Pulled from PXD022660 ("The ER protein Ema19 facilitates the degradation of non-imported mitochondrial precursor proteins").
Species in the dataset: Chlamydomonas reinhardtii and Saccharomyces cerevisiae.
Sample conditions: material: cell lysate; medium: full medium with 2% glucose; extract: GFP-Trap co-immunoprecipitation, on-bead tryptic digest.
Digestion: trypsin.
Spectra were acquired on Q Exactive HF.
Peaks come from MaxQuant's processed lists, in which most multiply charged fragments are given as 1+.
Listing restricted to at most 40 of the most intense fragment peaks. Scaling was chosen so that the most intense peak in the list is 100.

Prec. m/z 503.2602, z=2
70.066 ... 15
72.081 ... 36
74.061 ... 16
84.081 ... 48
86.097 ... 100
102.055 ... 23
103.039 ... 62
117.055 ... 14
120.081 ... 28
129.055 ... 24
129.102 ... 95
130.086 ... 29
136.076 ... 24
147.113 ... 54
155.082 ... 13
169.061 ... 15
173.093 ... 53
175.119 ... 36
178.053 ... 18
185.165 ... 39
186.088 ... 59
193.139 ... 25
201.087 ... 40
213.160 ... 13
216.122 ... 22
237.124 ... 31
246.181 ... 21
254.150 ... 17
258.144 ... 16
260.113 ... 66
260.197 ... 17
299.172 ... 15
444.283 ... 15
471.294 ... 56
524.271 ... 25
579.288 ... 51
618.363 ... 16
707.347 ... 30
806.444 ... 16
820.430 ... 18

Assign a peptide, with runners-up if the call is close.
{"ANLQFQER": "98%"}

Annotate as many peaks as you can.
86.097 immonium L/I; 102.055 immonium E; 120.081 immonium F; 169.061 b2-NH3+; 175.119 y1+; 186.088 b2+; 299.172 b3+; 579.288 y4+; 707.347 y5+; 820.430 y6+

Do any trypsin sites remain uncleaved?
Zero missed sites.

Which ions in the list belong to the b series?
b2 and b3.

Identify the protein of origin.
Outer spore wall assembly protein SHE10 (SHE10, P53075, Saccharomyces cerevisiae), residues 518 to 525.

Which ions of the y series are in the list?
y1, y4, y5 and y6.